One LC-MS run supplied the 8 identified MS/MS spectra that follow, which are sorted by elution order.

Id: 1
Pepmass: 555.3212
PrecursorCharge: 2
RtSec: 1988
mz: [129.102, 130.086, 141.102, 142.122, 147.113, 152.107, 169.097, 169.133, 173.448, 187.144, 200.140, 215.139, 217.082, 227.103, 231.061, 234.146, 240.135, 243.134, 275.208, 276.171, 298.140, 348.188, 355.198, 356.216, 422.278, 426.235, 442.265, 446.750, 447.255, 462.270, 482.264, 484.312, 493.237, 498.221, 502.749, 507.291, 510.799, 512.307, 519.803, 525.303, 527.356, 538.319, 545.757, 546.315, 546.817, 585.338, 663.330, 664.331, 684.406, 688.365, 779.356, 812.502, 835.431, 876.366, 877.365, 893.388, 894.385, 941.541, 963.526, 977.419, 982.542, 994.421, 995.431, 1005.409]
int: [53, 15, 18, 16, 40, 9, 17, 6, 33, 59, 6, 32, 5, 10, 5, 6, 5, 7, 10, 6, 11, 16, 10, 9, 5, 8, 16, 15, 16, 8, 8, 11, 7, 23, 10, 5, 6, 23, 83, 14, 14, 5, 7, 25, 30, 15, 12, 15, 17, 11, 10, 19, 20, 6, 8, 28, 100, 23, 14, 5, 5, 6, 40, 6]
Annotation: y1 +K (147.11); y2 +K (275.21); y3 +F (422.28); y4 +Y (585.34); y5 +V (684.41); y6 +K (812.50); y7 +E (941.54); y8^2 +P (519.80); b2 +AP (169.10); b3 +E (298.14); b4 +K (426.24); b5 +V (525.30); b6 +Y (688.37); b7 +F (835.43); b8 +K (963.53); b8^2 (482.26); y1-H2O (129.10); y1-NH3 (130.09); y7-H2O^2 (462.27); y8-H2O^2 (510.80); b5-H2O (507.29); a2 (141.10); parent-H2O^2 (546.32); internal PEK (355.20); parent-H2O^2 iso1 (546.82)
Call: APEKVYFKK
Conf.: high, 99%
Mass error: -0.2 ppm
Bond coverage: 8 of 8

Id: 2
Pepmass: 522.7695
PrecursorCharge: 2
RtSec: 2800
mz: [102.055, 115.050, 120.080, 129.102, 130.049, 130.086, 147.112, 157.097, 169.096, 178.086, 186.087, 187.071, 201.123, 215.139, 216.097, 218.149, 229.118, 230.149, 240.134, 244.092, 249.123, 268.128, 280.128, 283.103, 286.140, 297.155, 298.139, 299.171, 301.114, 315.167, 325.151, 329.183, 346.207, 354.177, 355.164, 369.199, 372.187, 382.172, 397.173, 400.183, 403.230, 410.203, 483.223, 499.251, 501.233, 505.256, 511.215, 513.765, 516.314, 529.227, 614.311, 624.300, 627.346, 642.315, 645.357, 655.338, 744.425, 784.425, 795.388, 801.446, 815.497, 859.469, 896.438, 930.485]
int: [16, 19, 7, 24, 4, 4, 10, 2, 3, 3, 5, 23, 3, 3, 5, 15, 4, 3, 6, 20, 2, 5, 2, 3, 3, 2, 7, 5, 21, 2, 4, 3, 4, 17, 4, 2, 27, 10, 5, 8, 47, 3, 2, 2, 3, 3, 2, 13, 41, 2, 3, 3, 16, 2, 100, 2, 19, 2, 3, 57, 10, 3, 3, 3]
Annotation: y1 +K (147.11); y2 +A (218.15); y3 +Q (346.21); y4 +G (403.23); y5 +L (516.31); y6 +E (645.36); y7 +V (744.43); y8 +G (801.45); y9 +E (930.49); b2 +GG (115.05); b3 +E (244.09); b4 +G (301.11); b5 +V (400.18); b6 +E (529.23); b7 +L (642.32); y1-H2O (129.10); y1-NH3 (130.09); y2-NH3 (201.12); y3-NH3 (329.18); y6-H2O (627.35); y8-NH3 (784.43); b4-H2O (283.10); b5-H2O (382.17); b6-H2O (511.22); b7-H2O (624.30); a3 (216.10); a5 (372.19); a6 (501.23); a7 (614.31); parent-H2O^2 (513.77); internal GV (157.10); internal GQ (186.09); internal GE (187.07); internal VE (229.12); internal EGV-H2O (268.13); internal EGV (286.14); internal LGQ (299.17); E immonium (102.06)
Call: GGEGVELGQAK
Conf.: high, 99%
Mass error: -0.3 ppm
Bond coverage: 9 of 10
Source protein: ABC transporter, substrate-binding protein, family 5 (CLOSTASPAR_00806, C0CV05)

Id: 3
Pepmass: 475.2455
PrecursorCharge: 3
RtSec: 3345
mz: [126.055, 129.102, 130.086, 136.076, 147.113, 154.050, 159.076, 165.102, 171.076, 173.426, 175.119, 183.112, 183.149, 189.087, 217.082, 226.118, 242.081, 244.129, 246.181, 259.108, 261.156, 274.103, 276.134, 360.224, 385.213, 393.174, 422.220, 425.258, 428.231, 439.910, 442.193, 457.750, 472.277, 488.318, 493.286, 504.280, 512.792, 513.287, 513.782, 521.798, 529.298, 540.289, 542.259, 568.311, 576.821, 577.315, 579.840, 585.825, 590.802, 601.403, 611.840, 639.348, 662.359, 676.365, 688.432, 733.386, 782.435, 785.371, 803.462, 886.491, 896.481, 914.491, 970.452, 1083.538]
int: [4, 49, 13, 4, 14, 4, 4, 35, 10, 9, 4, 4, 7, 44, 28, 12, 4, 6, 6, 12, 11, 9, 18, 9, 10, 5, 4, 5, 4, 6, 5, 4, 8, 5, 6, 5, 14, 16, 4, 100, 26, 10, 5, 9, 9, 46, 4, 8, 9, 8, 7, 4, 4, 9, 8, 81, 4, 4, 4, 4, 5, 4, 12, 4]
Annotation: y1 +R (175.12); y3 +LH (425.26); y4 +D (540.29); y5 +V (639.35); y8 +SED (970.45); y9 +L (1083.54); y10^2 +P (590.80); b2 +DK (244.13); b7 (785.37); b2-H2O (226.12)
Call: DKPLSEDVDLHR
Conf.: fairly high, 90%
Mass error: +3.1 ppm
Bond coverage: 7 of 11

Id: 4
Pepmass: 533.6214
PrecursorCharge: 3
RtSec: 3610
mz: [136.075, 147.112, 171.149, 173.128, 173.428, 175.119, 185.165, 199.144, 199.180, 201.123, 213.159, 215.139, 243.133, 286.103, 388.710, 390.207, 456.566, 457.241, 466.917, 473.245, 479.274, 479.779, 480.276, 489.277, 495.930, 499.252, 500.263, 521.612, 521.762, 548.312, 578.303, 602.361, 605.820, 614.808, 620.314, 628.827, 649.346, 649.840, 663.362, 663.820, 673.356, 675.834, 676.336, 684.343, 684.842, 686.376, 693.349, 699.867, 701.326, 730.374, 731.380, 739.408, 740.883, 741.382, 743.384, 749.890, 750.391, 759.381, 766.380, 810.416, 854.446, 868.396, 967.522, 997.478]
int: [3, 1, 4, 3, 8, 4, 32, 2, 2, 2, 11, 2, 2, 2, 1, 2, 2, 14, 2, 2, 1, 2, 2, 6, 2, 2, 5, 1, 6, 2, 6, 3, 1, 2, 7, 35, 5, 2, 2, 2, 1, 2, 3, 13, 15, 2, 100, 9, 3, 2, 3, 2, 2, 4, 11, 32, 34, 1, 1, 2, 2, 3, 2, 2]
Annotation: y1 +R (175.12); y3 +TN (390.21); y4 +V (489.28); y5 +I (602.36); y7 +DH (854.45); y8 +I (967.52); y9^2 +K (548.31); y11^2 +SD (649.35); y12^2 +T (699.87); y12^3 (466.92); y13^2 +S (743.38); b2 +LS (201.12); b9^2 (499.25); a2 (173.13)
Call: LSTSDKIDHIVTNR
Conf.: fairly high, 90%
Mass error: -0.0 ppm
Bond coverage: 10 of 13
Source protein: Ferrous iron transport protein B (feoB, A0ABV1D8N1)

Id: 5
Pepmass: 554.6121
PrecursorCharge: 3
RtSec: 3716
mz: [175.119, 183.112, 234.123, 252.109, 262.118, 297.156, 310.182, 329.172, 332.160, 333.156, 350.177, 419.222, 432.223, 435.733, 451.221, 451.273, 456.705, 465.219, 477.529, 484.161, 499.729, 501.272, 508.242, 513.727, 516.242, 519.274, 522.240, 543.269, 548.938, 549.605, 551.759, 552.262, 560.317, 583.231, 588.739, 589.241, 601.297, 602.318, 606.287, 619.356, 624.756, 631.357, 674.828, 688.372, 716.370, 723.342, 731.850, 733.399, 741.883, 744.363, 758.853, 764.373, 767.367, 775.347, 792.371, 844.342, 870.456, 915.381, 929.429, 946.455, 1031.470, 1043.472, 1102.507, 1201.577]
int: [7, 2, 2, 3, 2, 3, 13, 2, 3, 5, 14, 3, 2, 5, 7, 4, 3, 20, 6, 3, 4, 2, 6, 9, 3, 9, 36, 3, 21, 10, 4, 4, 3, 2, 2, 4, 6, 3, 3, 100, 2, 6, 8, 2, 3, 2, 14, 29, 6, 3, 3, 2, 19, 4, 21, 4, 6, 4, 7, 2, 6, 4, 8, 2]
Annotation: y1 +R (175.12); y5 (619.36); y5^2 (310.18); y6 +N (733.40); y7 +H (870.46); y7^2 (435.73); y8 +C[+58.0055] (1031.47); y8^2 (516.24); y9 +A (1102.51); y9^2 (551.76); y10 +V (1201.58); y10^2 (601.30); y11^2 +F (674.83); y12^2 +N (731.85); y13^2 +A (767.37); b5 (560.32); b6 +A (631.36); b7 +C[+58.0055] (792.37); b8 +H (929.43); b8^2 (465.22); b9 +N (1043.47); b9^2 (522.24); b11^2 +PA (606.29); b13^2 +YI (744.36); y6-NH3 (716.37); y12-NH3^2 (723.34); y13-NH3^2 (758.85); b2-NH3 (183.11); b3-NH3 (297.16); b7-NH3 (775.35); b8-NH3^2 (456.71); b9-NH3^2 (513.73); a7 (764.37); parent-NH3^3 (548.94); internal NF-CO (234.12); internal HN (252.11); internal NF (262.12); internal PAY (332.16); internal ANF (333.16); internal ANFV (432.22); internal AC[+58.0055]HN (484.16); y9^2 iso1 (552.26)
Call: KANFVAC[+58.0055]HNPAYIR
Conf.: fairly high, 90%
Source protein: Pyruvate synthase (nifJ, C0D1Y1)

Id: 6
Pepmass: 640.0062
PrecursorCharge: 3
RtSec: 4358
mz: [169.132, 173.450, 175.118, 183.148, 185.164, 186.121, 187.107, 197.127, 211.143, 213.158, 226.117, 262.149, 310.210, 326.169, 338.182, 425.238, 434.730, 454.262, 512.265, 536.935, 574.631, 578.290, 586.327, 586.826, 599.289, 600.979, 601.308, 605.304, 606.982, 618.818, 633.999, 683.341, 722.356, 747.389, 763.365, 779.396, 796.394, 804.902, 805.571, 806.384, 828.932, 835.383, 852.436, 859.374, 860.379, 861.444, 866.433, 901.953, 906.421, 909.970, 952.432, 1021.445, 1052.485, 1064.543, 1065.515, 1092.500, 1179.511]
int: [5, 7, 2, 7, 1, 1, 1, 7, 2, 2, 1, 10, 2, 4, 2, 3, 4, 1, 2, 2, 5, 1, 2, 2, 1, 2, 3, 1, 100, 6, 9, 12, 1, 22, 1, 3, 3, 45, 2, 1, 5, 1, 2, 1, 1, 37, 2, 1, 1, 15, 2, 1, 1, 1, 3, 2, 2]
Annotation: y1 +R (175.12); y2 +S (262.15); y8^2 (512.27); y10^2 +NV (618.82); y11^2 +E (683.34); y12^2 +K (747.39); y13^2 +D (804.90); y13^3 (536.94); y14^2 +I (861.44); y14^3 (574.63); y15^2 +P (909.97); y15^3 (606.98); b2 +VP (197.13); b3 +I (310.21); b4 +D (425.24); b14^2 (828.93); y6-NH3 (806.38); y13-NH3^2 (796.39); y14-H2O^2 (852.44); b7-NH3 (779.40); a2 (169.13); parent-H2O^3 (634.00); internal PI-CO (183.15); internal VS (187.11); internal PI (211.14); internal PID (326.17)
Call: VPIDKENVSIFREESR
Conf.: high, 99%
Mass error: +0.6 ppm
Bond coverage: 9 of 15
Source protein: [FeFe] hydrogenase, group A (WMQ36_16915, A0ABV1D8E1)

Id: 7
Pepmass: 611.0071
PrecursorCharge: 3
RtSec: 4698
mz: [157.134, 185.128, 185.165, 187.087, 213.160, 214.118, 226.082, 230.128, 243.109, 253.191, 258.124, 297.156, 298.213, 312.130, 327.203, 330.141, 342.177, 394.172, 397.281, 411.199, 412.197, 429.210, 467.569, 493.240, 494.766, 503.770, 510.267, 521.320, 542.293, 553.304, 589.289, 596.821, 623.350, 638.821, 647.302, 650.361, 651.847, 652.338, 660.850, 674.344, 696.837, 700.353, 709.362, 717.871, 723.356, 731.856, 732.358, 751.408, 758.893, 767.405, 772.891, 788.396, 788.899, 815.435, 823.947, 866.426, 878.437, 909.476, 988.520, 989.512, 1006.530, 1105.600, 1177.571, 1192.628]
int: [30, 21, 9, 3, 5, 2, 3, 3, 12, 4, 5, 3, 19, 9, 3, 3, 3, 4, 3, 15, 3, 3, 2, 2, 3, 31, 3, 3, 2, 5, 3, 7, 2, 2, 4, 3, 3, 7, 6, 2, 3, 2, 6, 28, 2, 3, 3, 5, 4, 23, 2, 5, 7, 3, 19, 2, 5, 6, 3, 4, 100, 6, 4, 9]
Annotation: y4 (521.32); y5 +E (650.36); y6 +T (751.41); y8 +GT (909.48); y9 +P (1006.53); y9^2 (503.77); y10 +V (1105.60); y10^2 (553.30); y11 +S (1192.63); y11^2 (596.82); y12^2 +Q (660.85); y13^2 +N (717.87); y14^2 +V (767.41); y15^2 +I (823.95); b2 +AI (185.13); b3 +I (298.21); b4 +V (397.28); y9-H2O (988.52); y9-NH3 (989.51); y9-H2O^2 (494.77); y12-H2O^2 (651.85); y12-NH3^2 (652.34); y13-NH3^2 (709.36); y14-NH3^2 (758.89); y15-NH3^2 (815.44); a2 (157.13); internal IV-CO (185.17); internal IV (213.16); internal VN (214.12); internal NQ (243.11); internal NQS-H2O (312.13); internal IVN (327.20); internal NQS (330.14); internal VNQ (342.18); internal VNQS (429.21)
Call: AIIVNQSVPGTTEAFRK
Conf.: high, 99%
Mass error: -0.3 ppm
Bond coverage: 11 of 16

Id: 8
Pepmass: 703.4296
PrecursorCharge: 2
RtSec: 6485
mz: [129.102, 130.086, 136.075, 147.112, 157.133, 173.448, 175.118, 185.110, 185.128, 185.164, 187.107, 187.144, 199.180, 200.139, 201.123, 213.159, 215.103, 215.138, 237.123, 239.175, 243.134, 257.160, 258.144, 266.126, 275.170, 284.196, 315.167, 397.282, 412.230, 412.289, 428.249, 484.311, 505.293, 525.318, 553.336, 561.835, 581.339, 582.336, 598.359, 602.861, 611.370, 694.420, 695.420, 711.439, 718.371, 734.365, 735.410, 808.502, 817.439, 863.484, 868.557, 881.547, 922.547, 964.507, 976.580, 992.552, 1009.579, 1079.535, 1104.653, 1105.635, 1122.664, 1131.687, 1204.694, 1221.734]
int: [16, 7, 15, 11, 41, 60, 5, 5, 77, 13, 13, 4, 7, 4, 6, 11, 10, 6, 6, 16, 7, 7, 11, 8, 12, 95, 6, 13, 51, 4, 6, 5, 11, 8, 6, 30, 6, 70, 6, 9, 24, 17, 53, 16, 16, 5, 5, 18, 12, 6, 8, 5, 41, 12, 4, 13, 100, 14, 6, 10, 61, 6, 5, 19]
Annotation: y1 +K (147.11); y2 +Q (275.17); y3 +H (412.23); y4 +I (525.32); y5 +G (582.34); y6 +L (695.42); y7 +L (808.50); y8 +N (922.55); y9 +S (1009.58); y9^2 (505.29); y10 +L (1122.66); y10^2 (561.84); y11 +V (1221.73); y11^2 (611.37); b2 +AL (185.13); b3 +V (284.20); b4 +L (397.28); b5 +S (484.31); b6 +N (598.36); b7 +L (711.44); b9 +LG (881.55); b11 +IH (1131.69); y1-H2O (129.10); y1-NH3 (130.09); y2-H2O (257.16); y2-NH3 (258.14); y9-NH3 (992.55); y10-H2O (1104.65); y10-NH3 (1105.64); y11-NH3 (1204.69); y11-NH3^2 (602.86); a2 (157.13); parent-H2O^2 (694.42); internal LV-CO (185.16); internal LS (201.12); internal LV (213.16); internal HQ (266.13); internal LSN (315.17); internal LSNL (428.25)
Call: ALVLSNLLGIHQK
Conf.: high, 98%
Mass error: -0.5 ppm
Bond coverage: 11 of 12

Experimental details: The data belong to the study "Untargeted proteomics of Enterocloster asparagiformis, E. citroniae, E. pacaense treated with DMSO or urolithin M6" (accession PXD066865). Study of urolithin metabolism by gut Enterocloster species. Cultures of E. asparagiformis, E. citroniae and E. pacaense were treated with urolithin M6 or DMSO vehicle, and untargeted proteomics was used to find proteins induced by the urolithin, leading to a 10-hydroxy urolithin dehydroxylase operon (uxd). The sample: material: cell lysate; treatment: vehicle (DMSO); time: 4 h. Digestion: trypsin. Data acquired on Orbitrap Fusion.